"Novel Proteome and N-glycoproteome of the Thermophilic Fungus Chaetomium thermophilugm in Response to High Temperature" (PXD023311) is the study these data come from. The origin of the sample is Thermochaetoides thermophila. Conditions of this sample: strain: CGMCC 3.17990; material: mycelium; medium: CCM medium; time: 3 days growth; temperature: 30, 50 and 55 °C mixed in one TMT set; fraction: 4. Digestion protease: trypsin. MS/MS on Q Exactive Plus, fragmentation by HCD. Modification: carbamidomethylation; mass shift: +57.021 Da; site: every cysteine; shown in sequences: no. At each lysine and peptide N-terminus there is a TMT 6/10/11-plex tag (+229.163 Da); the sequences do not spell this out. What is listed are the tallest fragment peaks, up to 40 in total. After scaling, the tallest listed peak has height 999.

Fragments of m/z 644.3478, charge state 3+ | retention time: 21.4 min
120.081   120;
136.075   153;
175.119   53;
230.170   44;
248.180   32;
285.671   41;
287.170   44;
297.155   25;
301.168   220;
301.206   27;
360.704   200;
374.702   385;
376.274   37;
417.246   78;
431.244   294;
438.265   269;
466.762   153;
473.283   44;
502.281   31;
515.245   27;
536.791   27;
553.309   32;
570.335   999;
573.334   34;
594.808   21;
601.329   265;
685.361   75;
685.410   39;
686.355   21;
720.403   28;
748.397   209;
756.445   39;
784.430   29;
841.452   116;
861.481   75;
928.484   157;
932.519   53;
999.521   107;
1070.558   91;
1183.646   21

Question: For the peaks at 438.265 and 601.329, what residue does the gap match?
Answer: It works out to 163.064, which fits tyrosine (Y) (residue mass 163.063).

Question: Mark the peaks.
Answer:
120.081,immonium F
136.075,immonium Y
175.119,y1
230.170,intact tag
285.671,y6++
297.155,int PGAA
301.168,b3++
301.206,b1
374.702,b4++
431.244,b5++
438.265,b2
466.762,b6++
473.283,y5
502.281,b7++
536.791,b8-H2O++
553.309,y6-NH3
570.335,y6
573.334,a3
601.329,b3
685.361,y7
720.403,a4
748.397,b4
784.430,y8
841.452,y9
861.481,b5
928.484,y10
932.519,b6
999.521,y11
1070.558,y12
1183.646,y13

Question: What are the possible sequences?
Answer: AHYFLAASGVDPGAAVR, 99%

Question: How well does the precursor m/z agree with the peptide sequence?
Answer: The deviation from the calculated m/z of 644.3494 is -2.5 ppm.

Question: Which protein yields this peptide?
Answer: Nucleoporin NIC96 (NIC96, G0S024, Chaetomium thermophilum), residues 191 to 207.